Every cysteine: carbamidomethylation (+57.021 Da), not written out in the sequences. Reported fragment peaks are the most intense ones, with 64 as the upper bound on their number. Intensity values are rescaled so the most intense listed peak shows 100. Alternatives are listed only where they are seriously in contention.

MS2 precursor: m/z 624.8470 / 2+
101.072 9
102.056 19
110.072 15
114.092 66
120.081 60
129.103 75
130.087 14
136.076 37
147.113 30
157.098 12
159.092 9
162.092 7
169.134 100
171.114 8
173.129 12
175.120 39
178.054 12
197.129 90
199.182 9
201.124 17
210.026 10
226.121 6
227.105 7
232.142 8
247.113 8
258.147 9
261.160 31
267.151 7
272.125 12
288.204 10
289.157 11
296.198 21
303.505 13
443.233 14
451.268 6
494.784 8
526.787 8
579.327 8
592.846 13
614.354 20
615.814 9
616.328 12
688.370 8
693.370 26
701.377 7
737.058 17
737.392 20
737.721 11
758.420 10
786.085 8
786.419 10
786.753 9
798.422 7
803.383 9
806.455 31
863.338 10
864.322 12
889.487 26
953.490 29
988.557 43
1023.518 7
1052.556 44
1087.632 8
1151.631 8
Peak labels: y1 175.120 | y2 288.204 | y3 451.268 | y4 579.327 | y5 693.370 | y6 806.455 | y7 953.490 | y8 1052.556 | y8++ 526.787 | y9 1151.631 | b2 197.129 | b3 296.198 | b4 443.233 | b7 798.422 | y7-CH4SO 889.487 | y8-CH4SO 988.557 | y8-CH4SO++ 494.784 | y9-CH4SO 1087.632 | a2 169.134 | parent-CH4SO++ 592.846 | parent-NH3++ 616.328 | imm(Q) 101.072 | imm(Y) 136.076
Call: PVVM[Oxidation]LNQYIR - 99%
Modifications: oxidation on M4
Formula: C56H93N15O15S
Share of listed intensity explained: 48%
Bonds covered: 9 of 9
Order not shown by the fragments: none

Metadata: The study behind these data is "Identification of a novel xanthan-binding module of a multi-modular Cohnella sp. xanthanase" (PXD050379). Biological source: Cohnella sp. Conditions of this sample: strain: 56 VKM B-36720; genome: JAZDQE000000000; material: culture supernatant (secretome); extract: in-gel tryptic digest. Proteins were cut into peptides with trypsin. Fragmentation: HCD; instrument: Q Exactive HF.